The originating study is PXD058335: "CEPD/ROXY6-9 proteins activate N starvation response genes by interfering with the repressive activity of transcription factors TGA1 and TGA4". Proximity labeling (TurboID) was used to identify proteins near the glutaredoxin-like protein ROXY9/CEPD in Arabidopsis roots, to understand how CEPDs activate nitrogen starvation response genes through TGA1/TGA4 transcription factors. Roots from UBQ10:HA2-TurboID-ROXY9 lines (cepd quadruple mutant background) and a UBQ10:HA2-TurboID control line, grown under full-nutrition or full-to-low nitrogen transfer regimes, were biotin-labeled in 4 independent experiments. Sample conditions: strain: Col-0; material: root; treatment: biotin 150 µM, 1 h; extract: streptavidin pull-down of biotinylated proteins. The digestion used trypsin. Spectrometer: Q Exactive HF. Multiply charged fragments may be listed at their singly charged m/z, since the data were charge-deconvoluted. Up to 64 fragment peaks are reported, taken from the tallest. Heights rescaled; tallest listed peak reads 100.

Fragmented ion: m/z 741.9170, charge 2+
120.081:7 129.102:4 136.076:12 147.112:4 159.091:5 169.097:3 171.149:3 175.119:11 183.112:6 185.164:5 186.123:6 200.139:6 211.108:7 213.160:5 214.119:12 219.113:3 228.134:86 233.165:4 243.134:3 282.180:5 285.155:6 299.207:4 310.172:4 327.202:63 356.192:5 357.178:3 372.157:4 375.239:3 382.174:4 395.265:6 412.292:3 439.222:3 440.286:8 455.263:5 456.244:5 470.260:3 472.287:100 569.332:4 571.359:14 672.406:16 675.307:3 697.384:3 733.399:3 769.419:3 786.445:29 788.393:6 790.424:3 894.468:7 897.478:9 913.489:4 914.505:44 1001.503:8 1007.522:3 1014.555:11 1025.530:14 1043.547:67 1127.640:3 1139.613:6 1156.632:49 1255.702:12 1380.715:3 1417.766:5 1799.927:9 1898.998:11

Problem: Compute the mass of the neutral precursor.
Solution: Using (m/z − 1.00728) × 2, the mass is 1481.819 Da.

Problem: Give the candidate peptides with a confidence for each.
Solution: LNVLEQNTVPSLR 99%

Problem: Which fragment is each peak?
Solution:
m/z 472.287: y4
m/z 228.134: b2
m/z 1043.547: y9
m/z 327.202: b3
m/z 1156.632: y10
m/z 914.505: y8
m/z 786.445: y7
m/z 672.406: y6
m/z 571.359: y5
m/z 1025.530: y9-18
m/z 1255.702: y11
m/z 214.119: int NV
m/z 175.119: y1
m/z 897.478: y8-17
m/z 440.286: b4
m/z 211.108: b2-17
m/z 894.468: b8-18
m/z 1139.613: y10-17
m/z 186.123: int NV-28
m/z 200.139: a2
m/z 456.244: int NVLE
m/z 455.263: y4-17
m/z 213.160: int VL
m/z 185.164: int VL-28
m/z 299.207: a3
m/z 569.332: b5
m/z 310.172: b3-17
m/z 375.239: y3
m/z 243.134: int LE
m/z 470.260: int VLEQ
m/z 733.399: precursor-17^2+
m/z 412.292: a4
m/z 769.419: y7-17
m/z 697.384: b6

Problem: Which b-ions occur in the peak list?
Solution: b2, b3, b4, b5 and b6.